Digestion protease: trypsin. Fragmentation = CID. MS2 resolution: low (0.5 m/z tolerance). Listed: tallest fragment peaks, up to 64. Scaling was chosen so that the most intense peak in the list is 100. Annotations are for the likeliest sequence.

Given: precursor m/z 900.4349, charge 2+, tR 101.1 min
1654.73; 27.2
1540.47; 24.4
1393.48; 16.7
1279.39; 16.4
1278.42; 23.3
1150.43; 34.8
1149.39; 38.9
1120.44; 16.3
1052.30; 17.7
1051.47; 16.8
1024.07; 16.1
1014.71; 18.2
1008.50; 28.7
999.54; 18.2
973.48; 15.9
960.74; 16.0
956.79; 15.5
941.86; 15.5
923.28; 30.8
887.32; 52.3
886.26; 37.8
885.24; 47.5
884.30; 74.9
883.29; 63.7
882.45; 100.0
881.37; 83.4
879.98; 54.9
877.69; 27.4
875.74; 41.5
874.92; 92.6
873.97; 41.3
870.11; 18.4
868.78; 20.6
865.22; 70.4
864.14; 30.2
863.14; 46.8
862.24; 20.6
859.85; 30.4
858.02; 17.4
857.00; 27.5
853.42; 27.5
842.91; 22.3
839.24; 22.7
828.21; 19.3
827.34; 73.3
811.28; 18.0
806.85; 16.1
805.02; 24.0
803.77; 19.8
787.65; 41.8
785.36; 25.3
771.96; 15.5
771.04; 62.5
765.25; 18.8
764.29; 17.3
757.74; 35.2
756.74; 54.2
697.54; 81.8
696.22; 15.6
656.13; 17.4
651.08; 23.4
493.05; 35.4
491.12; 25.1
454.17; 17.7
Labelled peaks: [(651.08, "y5"), (863.14, "y7"), (1149.39, "b9"), (1278.42, "b10"), (1393.48, "b11"), (697.54, "b11++"), (1540.47, "b12"), (771.04, "b12++"), (764.29, "b6-NH3"), (864.14, "y7 M+1"), (1150.43, "b9 M+1"), (1279.39, "b10 M+1")]
Suggested sequence: [Carbamidomethyl]-FADEFNRLVEDFLQ
Estimated probability: 30%